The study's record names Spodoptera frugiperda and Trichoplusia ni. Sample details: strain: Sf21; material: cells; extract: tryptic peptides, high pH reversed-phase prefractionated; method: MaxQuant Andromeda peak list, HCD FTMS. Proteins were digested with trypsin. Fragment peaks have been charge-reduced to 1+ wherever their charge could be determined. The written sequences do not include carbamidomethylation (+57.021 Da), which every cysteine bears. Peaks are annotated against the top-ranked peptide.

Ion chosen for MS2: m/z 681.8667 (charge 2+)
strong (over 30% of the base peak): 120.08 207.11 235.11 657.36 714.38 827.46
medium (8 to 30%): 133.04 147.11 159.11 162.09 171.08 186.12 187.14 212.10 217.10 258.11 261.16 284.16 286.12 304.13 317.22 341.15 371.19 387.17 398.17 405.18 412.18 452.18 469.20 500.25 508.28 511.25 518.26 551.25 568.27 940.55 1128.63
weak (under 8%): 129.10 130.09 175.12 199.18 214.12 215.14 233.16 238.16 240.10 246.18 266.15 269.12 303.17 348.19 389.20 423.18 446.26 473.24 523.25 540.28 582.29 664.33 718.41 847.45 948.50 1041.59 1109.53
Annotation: 120.08 is immonium F | 129.10 is y1-H2O | 130.09 is y1-NH3 | 147.11 is y1 | 187.14 is int. TI-CO | 207.11 is a2 | 212.10 is int. PN | 215.14 is int. TI | 217.10 is b2-H2O | 235.11 is b2 | 246.18 is y2 | 269.12 is int. GPN | 304.13 is b3-H2O | 317.22 is y3 | 341.15 is int. PNE | 389.20 is int. SSTI | 398.17 is int. GPNE | 405.18 is b4-H2O | 412.18 is int. PNEA | 423.18 is b4 | 446.26 is y4 | 511.25 is int. PNEAV | 518.26 is b5-H2O | 657.36 is y6 | 714.38 is y7 | 827.46 is y8 | 940.55 is y9 | 1041.59 is y10 | 1128.63 is y11
Sequences that fit:
- FSSTIIGPNEAVK (prob. 99%)
Calculated mass: 1361.7191 Da
Mass error: -0.2 ppm
Explained intensity: 65%
Bond coverage: 10 of 12
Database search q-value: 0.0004
Order not fixed by the main ion series: F1-S2, P8-N9